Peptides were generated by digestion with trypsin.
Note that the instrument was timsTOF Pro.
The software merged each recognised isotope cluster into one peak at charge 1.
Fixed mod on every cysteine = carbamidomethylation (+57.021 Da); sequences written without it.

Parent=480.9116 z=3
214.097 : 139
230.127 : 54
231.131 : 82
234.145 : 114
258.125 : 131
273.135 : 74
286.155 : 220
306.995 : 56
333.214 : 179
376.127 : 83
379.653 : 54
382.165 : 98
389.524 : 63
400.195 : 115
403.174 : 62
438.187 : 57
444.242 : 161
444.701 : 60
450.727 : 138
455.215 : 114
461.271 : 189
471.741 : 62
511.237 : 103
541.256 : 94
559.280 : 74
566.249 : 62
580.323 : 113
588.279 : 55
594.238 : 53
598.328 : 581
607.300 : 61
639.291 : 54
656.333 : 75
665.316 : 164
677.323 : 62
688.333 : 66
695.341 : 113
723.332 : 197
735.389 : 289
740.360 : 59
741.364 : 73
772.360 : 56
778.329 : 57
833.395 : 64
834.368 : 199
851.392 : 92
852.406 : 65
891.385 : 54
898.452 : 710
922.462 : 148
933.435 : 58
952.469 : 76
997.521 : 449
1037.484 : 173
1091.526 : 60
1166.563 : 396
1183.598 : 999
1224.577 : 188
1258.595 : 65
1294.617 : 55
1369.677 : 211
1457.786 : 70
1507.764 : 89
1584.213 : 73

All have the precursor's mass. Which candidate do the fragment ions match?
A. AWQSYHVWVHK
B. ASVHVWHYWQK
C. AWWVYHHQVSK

C
Matched ions (b and y): 4 for A, 5 for B and 11 for C.

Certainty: 99%
Assignments:
m/z 230.127: a2
m/z 234.145: y2
m/z 258.125: b2
m/z 286.155: int(WV)
m/z 333.214: y3
m/z 400.195: int(VYH)
m/z 438.187: int(YHH)
m/z 444.242: y4-NH3
m/z 461.271: y4
m/z 566.249: int(YHHQ)
m/z 580.323: y5-H2O
m/z 598.328: y5
m/z 639.291: b10-NH3++
m/z 735.389: y6
m/z 898.452: y7
m/z 997.521: y8
m/z 1166.563: y9-NH3
m/z 1183.598: y9
m/z 1294.617: b10
m/z 1369.677: y10